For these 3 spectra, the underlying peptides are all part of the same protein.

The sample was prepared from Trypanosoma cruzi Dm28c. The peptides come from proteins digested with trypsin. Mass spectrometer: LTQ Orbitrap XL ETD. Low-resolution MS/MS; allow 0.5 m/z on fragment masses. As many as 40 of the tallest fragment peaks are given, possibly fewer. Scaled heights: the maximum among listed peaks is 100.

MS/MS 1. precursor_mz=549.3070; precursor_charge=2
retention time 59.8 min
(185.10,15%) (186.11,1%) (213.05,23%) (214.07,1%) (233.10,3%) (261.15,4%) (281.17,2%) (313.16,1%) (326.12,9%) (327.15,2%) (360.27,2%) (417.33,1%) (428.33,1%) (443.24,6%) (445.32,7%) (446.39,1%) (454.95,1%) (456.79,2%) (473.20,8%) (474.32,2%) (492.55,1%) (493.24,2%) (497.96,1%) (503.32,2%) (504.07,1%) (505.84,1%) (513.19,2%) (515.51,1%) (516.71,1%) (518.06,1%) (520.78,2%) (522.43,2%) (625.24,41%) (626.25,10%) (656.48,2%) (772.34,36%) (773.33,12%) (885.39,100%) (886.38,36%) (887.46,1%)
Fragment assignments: y5 (625.24); y6 (772.34); y7 (885.39); y7^2+ (443.24); b2 (213.05); b3 (326.12); b4 (473.20); a2 (185.10); a4 (445.32); b4 isotope (474.32); y5 isotope (626.25); y6 isotope (773.33); y7 isotope (886.38)
Top candidate: LVLFPMSYK
Est. probability: 0.99
Lower-ranked matches: n/a

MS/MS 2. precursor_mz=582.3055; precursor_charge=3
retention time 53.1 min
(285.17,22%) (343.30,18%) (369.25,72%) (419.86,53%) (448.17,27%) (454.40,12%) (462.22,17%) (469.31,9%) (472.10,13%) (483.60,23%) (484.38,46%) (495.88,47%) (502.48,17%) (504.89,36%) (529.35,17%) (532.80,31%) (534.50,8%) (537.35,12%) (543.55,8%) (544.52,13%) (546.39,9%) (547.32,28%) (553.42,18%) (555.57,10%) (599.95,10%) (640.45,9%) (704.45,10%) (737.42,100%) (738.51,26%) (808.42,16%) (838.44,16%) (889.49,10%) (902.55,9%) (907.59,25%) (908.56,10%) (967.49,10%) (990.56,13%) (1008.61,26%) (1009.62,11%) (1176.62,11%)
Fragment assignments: y3 (343.30); y4 (472.10); y5^2+ (285.17); y6 (640.45); y7 (737.42); y7^2+ (369.25); y8 (838.44); y8^2+ (419.86); y9^2+ (469.31); y12^2+ (599.95); b5 (448.17); b6 (547.32); b9 (808.42); b10 (907.59); b11 (1008.61); b11^2+ (504.89); b12^2+ (553.42); b13 (1176.62); b6-H2O (529.35); b10-H2O (889.49); b11-H2O (990.56); b11-H2O^2+ (495.88); b12-H2O^2+ (544.52); b10^2+ or y4-H2O (454.40); y7 isotope (738.51); b10 isotope (908.56); b11 isotope (1009.62)
Top candidate: FGTAAVGGFVTPAPEAPR
Est. probability: 0.99
Lower-ranked matches: n/a

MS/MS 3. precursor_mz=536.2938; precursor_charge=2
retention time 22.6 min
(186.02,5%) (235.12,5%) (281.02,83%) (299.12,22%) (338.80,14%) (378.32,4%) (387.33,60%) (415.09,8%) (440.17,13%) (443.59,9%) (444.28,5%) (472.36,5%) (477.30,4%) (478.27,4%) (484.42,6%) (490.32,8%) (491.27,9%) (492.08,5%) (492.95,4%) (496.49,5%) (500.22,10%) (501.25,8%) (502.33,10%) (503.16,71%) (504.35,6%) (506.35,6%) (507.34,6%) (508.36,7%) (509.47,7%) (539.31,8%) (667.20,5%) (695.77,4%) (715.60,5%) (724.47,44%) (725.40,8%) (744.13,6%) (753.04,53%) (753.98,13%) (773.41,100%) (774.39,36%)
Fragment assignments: y3 (440.17); y4 (539.31); y5^2+ (338.80); y6 (773.41); y6^2+ (387.33); y7^2+ (443.59); b2 (186.02); b3 (299.12); b3-H2O (281.02); b4-H2O (378.32); y6 isotope (774.39)
Top candidate: NAIPHVHQR
Est. probability: 0.99
Lower-ranked matches: n/a

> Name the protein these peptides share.
60S ribosomal protein L13 (TCDM_00273, V5BX72).

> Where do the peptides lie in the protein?
NAIPHVHQR (6-14), LVLFPMSYK (128-136), FGTAAVGGFVTPAPEAPR (158-175).

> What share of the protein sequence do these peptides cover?
They cover 36 of 218 residues (17%).